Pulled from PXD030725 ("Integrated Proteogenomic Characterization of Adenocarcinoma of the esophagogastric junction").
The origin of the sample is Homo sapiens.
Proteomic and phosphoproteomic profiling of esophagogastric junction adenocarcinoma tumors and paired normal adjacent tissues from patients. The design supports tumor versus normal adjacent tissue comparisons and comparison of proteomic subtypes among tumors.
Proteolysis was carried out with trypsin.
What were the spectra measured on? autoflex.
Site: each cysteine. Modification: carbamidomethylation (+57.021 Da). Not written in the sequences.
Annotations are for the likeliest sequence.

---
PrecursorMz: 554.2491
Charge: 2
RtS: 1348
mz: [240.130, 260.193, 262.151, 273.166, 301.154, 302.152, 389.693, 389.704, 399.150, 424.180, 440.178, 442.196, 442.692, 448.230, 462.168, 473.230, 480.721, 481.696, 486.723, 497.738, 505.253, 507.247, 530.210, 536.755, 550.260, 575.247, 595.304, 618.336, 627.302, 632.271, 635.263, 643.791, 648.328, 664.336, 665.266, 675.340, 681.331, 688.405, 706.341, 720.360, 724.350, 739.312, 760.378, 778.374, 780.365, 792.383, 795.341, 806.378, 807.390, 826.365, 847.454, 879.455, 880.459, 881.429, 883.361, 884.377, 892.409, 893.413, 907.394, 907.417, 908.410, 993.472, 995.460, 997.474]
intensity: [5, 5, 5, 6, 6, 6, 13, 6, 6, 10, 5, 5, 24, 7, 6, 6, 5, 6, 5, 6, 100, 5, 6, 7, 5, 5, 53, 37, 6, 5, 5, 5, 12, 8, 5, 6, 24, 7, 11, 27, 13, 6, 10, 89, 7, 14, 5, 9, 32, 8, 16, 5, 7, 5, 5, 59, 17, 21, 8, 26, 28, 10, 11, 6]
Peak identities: y3 +LCR = 448.230, y4 +G = 505.253, y5 +I = 618.336, y6 +C = 778.374, y6++ = 389.693, y7 +E = 907.417, y5-NH3++ = 301.154
Interpretation: AEECIGLCR (99%)
Modified residues: only the fixed ones; Precursor mass error: -1.1 ppm; Intensity explained: 31%; Protein match: Mediator of RNA polymerase II transcription subunit 24 (MED24, O75448); Position in protein: 114-122; Protein's organism: Homo sapiens; Measured neutral mass: 1106.484 Da